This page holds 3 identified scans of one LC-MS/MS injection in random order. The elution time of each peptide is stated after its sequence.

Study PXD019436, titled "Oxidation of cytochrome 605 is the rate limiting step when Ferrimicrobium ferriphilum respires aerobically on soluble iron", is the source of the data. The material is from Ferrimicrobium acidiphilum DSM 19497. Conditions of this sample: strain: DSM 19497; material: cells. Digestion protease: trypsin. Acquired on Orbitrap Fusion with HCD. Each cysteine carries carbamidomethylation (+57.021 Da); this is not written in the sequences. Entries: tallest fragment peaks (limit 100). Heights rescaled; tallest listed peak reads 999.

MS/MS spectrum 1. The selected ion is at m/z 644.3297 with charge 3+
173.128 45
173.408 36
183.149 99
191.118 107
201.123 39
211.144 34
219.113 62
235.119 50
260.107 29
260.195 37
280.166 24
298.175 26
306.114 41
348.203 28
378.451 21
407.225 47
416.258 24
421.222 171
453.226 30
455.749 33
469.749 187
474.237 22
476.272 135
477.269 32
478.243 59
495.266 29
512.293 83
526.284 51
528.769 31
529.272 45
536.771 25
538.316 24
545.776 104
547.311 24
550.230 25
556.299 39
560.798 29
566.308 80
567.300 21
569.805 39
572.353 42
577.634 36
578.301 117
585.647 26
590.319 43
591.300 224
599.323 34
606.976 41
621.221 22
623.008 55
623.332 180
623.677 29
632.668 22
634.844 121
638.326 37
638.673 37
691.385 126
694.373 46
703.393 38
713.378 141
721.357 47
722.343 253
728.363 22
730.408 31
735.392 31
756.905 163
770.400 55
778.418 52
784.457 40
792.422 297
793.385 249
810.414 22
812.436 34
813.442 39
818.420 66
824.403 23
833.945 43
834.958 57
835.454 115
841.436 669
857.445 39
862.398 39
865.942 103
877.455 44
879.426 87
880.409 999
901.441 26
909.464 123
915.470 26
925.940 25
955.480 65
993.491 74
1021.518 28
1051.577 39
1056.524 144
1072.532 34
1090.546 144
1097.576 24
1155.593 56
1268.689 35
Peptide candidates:
1. AFPHIFQPLSAMN[+0.9840]SQ[+0.9840]IK (confidence 98%)
Annotated peaks: internal-LS-28 173.128 | internal-PL-28 183.149 | a_2 191.118 | internal-LS 201.123 | internal-PL 211.144 | b_2 219.113 | internal-PH 235.119 | y_2 260.195 | internal-PLS-18 280.166 | internal-PLS 298.175 | internal-PHI 348.203 | b_7^2 421.222 | b_4 453.226 | b_8^2 469.749 | y_4 476.272 | b_9^2 526.284 | y_10-18^2 536.771 | a_5 538.316 | y_10^2 545.776 | b_10-18^2 560.798 | b_5 566.308 | b_10^2 569.805 | y_5 591.300 | internal-PHIFQ 623.332 | parent-18^3 638.326 | b_6 713.378 | y_6 722.343 | b_13^2 728.363 | y_7 793.385 | a_7 813.442 | b_7-17 824.403 | b_7 841.436 | y_8-18 862.398 | y_8 880.409 | y_9 993.491 | b_9 1051.577 | y_10-18 1072.532 | y_10 1090.546
RT: 40.8 min

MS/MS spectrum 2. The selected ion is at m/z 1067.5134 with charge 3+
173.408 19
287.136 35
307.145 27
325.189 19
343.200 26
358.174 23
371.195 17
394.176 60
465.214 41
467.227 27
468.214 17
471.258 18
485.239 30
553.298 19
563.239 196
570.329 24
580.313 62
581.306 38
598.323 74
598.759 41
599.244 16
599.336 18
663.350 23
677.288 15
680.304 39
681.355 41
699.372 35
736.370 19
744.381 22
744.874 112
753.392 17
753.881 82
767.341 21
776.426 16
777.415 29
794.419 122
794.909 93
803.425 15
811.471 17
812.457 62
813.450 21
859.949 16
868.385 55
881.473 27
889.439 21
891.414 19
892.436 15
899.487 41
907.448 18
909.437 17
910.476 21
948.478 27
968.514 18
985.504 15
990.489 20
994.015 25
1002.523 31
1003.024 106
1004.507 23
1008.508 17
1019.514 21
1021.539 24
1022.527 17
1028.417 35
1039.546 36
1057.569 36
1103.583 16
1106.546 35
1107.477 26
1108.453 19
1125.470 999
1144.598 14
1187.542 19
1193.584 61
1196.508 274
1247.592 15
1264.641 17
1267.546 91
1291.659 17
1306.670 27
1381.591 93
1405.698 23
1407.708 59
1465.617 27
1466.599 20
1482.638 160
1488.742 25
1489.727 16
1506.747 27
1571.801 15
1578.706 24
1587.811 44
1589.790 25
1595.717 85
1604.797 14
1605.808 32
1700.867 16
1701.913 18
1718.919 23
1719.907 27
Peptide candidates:
1. Q[+0.9840]AGINITLSSASFNTVITNAAPCTSSQASCK (confidence 98%)
Annotated peaks: internal-TNA 287.136 | y_2 307.145 | a_4 343.200 | internal-TNAA 358.174 | b_4 371.195 | y_3 394.176 | y_4 465.214 | b_5-18 467.227 | b_5-17 468.214 | b_5 485.239 | y_10^2 563.239 | a_6 570.329 | b_6-18 580.313 | b_6 598.323 | y_11^2 598.759 | y_6 680.304 | b_7-18 681.355 | b_7 699.372 | y_7 767.341 | b_8 812.457 | y_8 868.385 | b_9-18 881.473 | b_9 899.487 | b_10-18 968.514 | y_9 1028.417 | b_11-18 1039.546 | b_11 1057.569 | y_10-17 1108.453 | y_10 1125.470 | b_12 1144.598 | y_11 1196.508 | y_12 1267.546 | b_13 1291.659 | y_13 1381.591 | b_14 1405.698 | y_14-17 1465.617 | y_14 1482.638 | b_15-18 1488.742 | b_15-17 1489.727 | b_15 1506.747 | y_15-17 1578.706 | b_16-18 1587.811 | y_15 1595.717 | b_16 1605.808 | b_17 1718.919
RT: 40.8 min

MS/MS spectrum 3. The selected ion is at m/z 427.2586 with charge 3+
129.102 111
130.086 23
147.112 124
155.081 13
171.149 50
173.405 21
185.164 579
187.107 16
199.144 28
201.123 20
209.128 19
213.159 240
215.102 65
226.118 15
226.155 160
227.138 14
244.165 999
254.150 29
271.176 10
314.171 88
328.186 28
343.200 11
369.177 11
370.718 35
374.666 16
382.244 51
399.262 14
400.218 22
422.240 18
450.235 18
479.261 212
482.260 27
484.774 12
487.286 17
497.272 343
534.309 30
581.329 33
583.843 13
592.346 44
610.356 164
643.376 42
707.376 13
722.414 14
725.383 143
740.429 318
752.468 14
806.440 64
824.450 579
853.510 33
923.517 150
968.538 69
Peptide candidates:
1. IVVDLPGVKDPK (confidence 99%)
Annotated peaks: y_1-18 129.102 | y_1-17 130.086 | y_1 147.112 | internal-PG 155.081 | internal-VV-28 171.149 | a_2 185.164 | internal-VD-28 187.107 | internal-VV 199.144 | b_2 213.159 | internal-VD 215.102 | y_2-18 226.155 | y_2-17 227.138 | y_2 244.165 | internal-PGV 254.150 | internal-VVD 314.171 | internal-VDL 328.186 | internal-VKD 343.200 | y_7^2 370.718 | internal-PGVK 382.244 | internal-GVKD 400.218 | y_9^2 484.774 | y_4 487.286 | internal-PGVKD 497.272 | y_10^2 534.309 | y_11^2 583.843 | y_6 643.376 | y_7-18 722.414 | y_7 740.429 | y_8 853.510 | y_9 968.538
RT: 27.7 min